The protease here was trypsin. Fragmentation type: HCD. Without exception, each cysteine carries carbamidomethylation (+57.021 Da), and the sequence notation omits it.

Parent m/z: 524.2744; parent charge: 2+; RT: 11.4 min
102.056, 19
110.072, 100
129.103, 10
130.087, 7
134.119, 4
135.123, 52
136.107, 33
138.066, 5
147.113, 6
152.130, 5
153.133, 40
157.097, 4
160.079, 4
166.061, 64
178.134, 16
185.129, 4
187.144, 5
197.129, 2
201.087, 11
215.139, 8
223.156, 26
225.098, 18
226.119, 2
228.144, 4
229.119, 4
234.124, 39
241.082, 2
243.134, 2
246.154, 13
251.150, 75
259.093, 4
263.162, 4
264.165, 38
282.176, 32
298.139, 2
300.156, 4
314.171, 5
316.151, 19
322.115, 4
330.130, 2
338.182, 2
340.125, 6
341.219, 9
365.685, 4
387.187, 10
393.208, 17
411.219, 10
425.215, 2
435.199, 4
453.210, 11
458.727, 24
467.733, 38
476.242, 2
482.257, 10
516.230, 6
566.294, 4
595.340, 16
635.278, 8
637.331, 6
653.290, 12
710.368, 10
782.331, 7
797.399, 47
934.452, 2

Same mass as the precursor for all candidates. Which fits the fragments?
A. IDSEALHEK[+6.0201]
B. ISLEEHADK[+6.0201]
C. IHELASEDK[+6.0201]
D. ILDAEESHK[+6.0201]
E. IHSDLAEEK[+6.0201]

E, IHSDLAEEK[+6.0201].

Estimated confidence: firm, 99%
Fragment ions: 110.072 -> imm(H), 251.150 -> b2, 135.123 -> y1-18, 797.399 -> y7, 153.133 -> y1, 264.165 -> y2-18, 467.733 -> y8^2, 136.107 -> y1-17, 282.176 -> y2, 223.156 -> a2, 458.727 -> y8-18^2, 316.151 -> internal SDL, 102.056 -> imm(E), 225.098 -> internal HS, 393.208 -> y3-18, 595.340 -> y5, 453.210 -> b4, 201.087 -> internal AE, 482.257 -> y4, 411.219 -> y3, 387.187 -> internal SDLA, 710.368 -> y6, 340.125 -> internal HSD, 637.331 -> b6, 314.171 -> internal LAE, 566.294 -> b5, 259.093 -> internal EE, 322.115 -> internal HSD-18, 185.129 -> internal LA, 229.119 -> internal DL, 300.156 -> internal DLA, 435.199 -> b4-18, 338.182 -> b3, 241.082 -> internal EE-18, 330.130 -> internal AEE, 934.452 -> y8, 298.139 -> internal SDL-18, 425.215 -> a4